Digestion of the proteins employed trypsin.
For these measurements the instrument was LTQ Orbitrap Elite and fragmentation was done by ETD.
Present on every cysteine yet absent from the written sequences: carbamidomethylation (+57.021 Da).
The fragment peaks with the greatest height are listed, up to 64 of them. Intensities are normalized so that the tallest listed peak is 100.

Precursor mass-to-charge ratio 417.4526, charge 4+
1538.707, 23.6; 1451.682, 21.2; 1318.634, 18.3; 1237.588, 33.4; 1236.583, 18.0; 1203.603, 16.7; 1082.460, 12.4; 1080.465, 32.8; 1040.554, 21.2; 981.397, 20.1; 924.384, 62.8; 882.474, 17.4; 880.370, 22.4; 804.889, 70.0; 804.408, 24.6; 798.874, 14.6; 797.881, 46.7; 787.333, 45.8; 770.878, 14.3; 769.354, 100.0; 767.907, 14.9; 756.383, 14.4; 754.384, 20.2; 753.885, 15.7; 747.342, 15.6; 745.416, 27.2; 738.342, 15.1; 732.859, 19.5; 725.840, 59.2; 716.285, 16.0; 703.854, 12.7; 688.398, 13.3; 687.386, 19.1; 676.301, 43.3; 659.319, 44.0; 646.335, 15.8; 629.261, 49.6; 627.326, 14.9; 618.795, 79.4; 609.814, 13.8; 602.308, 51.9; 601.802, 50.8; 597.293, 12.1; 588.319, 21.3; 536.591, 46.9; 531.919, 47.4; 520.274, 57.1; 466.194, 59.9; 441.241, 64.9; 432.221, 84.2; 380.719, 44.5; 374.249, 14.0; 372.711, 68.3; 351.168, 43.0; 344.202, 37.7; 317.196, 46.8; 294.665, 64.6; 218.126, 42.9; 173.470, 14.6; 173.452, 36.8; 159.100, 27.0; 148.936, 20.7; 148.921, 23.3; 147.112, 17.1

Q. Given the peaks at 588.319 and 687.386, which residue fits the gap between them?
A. The gap amounts to 99.067; the matching residue is valine (V) at residue mass 99.068.

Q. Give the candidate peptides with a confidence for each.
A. {"GEFDYSAHGVRDVSK": "confident, 99%"}

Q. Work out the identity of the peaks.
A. 147.112 y1+ | 218.126 z2+ | 317.196 z3+ | 159.100 z3++ | 432.221 z4+ | 588.319 z5+ | 294.665 z5++ | 687.386 z6+ | 344.202 z6++ | 372.711 z7++ | 441.241 z8++ | 520.274 z10++ | 601.802 z11++ | 659.319 z12++ | 732.859 z13++ | 531.919 z14+++ | 351.168 c3+ | 466.194 c4+ | 629.261 c5+ | 716.285 c6+ | 787.333 c7+ | 924.384 c8+ | 981.397 c9+ | 1080.465 c10+ | 1236.583 c11+ | 618.795 c11++ | 676.301 c12++ | 725.840 c13++ | 769.354 c14++ | 688.398 z6+H+ | 745.416 z7+H+ | 882.474 z8+H+ | 1040.554 z10+H+ | 1318.634 z12+H+ | 602.308 z11++ isotope

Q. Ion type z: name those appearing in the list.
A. z2, z3, z4, z5, z6, z7, z8, z10, z11, z12, z13 and z14.

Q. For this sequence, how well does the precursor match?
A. Calculated m/z 417.4510 implies an error of +4.0 ppm.